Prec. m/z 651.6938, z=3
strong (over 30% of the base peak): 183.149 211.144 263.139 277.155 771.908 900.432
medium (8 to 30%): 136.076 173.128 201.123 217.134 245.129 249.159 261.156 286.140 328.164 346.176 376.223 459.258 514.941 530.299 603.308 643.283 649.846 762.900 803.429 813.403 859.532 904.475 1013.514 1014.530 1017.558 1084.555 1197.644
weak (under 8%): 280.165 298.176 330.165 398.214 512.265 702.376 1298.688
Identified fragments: 771.908 (y_14(2+)), 900.432 (y_8), 201.123 (b_2), 173.128 (a_2), 1084.555 (y_10), 1013.514 (y_9), 813.403 (y_7), 346.176 (internal PFT), 530.299 (internal PFTLA), 328.164 (internal PFT-H2O), 762.900 (y_14-H2O(2+)), 261.156 (y_2), 649.846 (y_12(2+)), 1197.644 (y_11), 459.258 (internal LPFT), 280.165 (b_3-H2O), 1298.688 (y_12), 398.214 (y_3), 298.176 (b_3)
Candidate: LSPLPFTLALSGLMNHNK (0.99)
Mods: none; Precursor error: +2.2 ppm; Intensity explained: 42%; Backbone bonds with an ion: 11 of 17; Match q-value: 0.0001; Source protein: Uncharacterized protein (PSYICH_LOCUS6138, A0A9P0CTA2); Position in protein: 289-306; Species: Psylliodes chrysocephalus; Measured neutral mass: 1952.060 Da

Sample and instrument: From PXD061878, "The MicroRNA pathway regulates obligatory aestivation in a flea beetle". Organism of origin: Psylliodes chrysocephalus. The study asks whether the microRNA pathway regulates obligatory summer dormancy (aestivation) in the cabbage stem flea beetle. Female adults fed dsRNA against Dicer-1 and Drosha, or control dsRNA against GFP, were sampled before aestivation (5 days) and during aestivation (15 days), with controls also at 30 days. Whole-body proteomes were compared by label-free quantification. Recorded for this sample: material: whole body, adult females (pool of 4). The protease here was trypsin. These are HCD spectra acquired on Q Exactive.